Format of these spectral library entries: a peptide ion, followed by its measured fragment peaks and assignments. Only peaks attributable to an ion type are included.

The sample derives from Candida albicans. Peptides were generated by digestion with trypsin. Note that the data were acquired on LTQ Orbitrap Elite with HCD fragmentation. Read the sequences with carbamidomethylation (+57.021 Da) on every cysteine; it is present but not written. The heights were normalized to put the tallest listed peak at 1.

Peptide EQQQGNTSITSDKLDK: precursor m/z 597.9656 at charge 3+
101.0720  0.30 Q immonium / 102.0559  0.24 a1 / 129.1031  1.00 y1-H2O / 130.0871  0.32 y1-NH3 / 147.1136  0.64 y1 / 240.0990  0.69 b2-H2O / 258.1089  0.12 b2 / 262.1403  0.16 y2 / 368.1585  0.20 b3-H2O / 375.2267  0.14 y3 /
485.3121  0.12 y4-H2O / 503.3209  0.14 y4 / 545.2960  0.14 y10-H2O++ / 705.3823  0.24 y6 / 806.4291  0.57 y7 / 919.5179  0.17 y8 / 1006.5510  0.16 y9
How sure: almost certain, 99%

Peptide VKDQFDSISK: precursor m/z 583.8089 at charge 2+
101.0719  0.02 Q immonium / 101.1084  0.02 K immonium / 120.0816  0.07 F immonium / 129.1031  1.00 y1-H2O / 130.0871  0.10 y1-NH3 / 147.1136  0.14 y1 / 201.1246  0.03 int SI / 211.1451  0.02 b2-NH3 / 216.1354  0.05 y2-H2O / 228.1718  0.06 b2 /
234.1460  0.19 y2 / 244.0941  0.08 int DQ / 244.1305  0.02 int KD / 325.1889  0.03 b3-H2O / 343.1998  0.03 b3 / 347.2313  0.02 y3 / 391.1634  0.03 int DQF / 434.2637  0.06 y4 / 525.7646  0.03 y9-NH3++ / 534.2752  0.14 y9++ /
549.2914  0.04 y5 / 696.3606  0.05 y6 / 807.3968  0.03 y7-NH3 / 824.4181  0.04 y7 / 939.4472  0.21 y8
How sure: almost certain, 99%